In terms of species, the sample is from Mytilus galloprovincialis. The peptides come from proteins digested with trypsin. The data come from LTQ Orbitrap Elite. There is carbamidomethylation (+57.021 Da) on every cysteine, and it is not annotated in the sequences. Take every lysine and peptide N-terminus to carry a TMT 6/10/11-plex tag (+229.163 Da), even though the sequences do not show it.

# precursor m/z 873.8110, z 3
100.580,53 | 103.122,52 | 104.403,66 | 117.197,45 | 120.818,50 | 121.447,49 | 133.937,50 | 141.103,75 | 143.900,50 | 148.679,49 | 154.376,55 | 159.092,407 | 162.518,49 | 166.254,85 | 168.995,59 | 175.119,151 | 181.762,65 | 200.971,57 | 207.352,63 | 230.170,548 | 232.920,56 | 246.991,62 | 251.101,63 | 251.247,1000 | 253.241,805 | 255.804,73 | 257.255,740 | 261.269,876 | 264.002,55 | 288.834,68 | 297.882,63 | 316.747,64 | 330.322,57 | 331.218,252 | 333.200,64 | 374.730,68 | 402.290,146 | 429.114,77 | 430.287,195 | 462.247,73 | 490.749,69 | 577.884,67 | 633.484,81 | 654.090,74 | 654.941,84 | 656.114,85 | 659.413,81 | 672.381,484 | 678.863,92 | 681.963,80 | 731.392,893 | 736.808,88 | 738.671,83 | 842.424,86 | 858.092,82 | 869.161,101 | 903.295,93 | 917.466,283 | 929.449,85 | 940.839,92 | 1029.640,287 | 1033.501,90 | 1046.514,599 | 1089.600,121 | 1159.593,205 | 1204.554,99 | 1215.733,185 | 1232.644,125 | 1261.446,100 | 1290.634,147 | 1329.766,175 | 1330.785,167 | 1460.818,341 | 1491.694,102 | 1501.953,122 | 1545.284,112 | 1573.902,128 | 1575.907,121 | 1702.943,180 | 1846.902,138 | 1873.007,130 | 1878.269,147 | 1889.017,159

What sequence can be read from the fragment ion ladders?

Precursor m/z 873.8110 at 3+ works out to 2618.411 Da neutral mass.

y series, read from the C-terminus, beginning at water plus a proton (19.018):
y1 175.119: +156.101 = R
y3 462.247: +287.128 = a gap consistent with M + R, or T + W
y5 672.381: +210.134 = a gap consistent with L/I + P
y6 1029.640: +357.259 = K(+229.16)
y? 1215.733: +186.093 = a gap consistent with W, or S + V
y? 1329.766: +114.033 = N
y? 1460.818: +131.052 = M
y? 1573.902: +113.084 = L/I
y? 1702.943: +129.041 = E
y? 1889.017: +186.074 = W
From the final y ion to the whole peptide (MH+): 730.40 = unidentified residues

The b series is read from the N-terminus and starts from a proton (1.007):
b1 331.218: +330.211 = T with the terminal +229.16
b2 430.287: +99.069 = V
b4 731.392: +301.105 = a gap consistent with D + W
b5 917.466: +186.074 = W
b6 1046.514: +129.048 = E
b7 1159.593: +113.079 = L/I
b8 1290.634: +131.041 = M
b10 1491.694: +201.060 = a gap consistent with N + S

b 1491.694 plus y 1215.733 differs from the neutral mass plus two protons by 87.00 = S
b 1491.694 plus y 1029.640 differs from the neutral mass plus two protons by 99.09 = V

Reading, N- to C-terminus: TV[gap 301.105]WELMNSVK[gap 210.134][gap 287.128]R (unresolved stretches are given as masses). Any L could be I.

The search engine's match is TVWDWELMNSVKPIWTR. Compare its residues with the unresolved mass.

Gap 301.105 -> WD (301.106)
Gap 210.134 -> PI (210.137)
Gap 287.128 -> WT (287.127)
Calculated mass 2618.408 Da; observed 2618.411 Da.

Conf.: 99%
Marked peaks:
| m/z | ion |
|---|---|
| 175.12 | y1 |
| 462.25 | y3 |
| 672.38 | y5 |
| 1029.64 | y6 |
| 1215.73 | y8 |
| 1329.77 | y9 |
| 1460.82 | y10 |
| 1573.90 | y11 |
| 1702.94 | y12 |
| 1889.02 | y13 |
| 331.22 | b1 |
| 430.29 | b2 |
| 731.39 | b4 |
| 917.47 | b5 |
| 1046.51 | b6 |
| 1159.59 | b7 |
| 1290.63 | b8 |
| 1491.69 | b10 |
| 402.29 | a2 |
| 159.09 | immonium W |
| 230.17 | whole tag |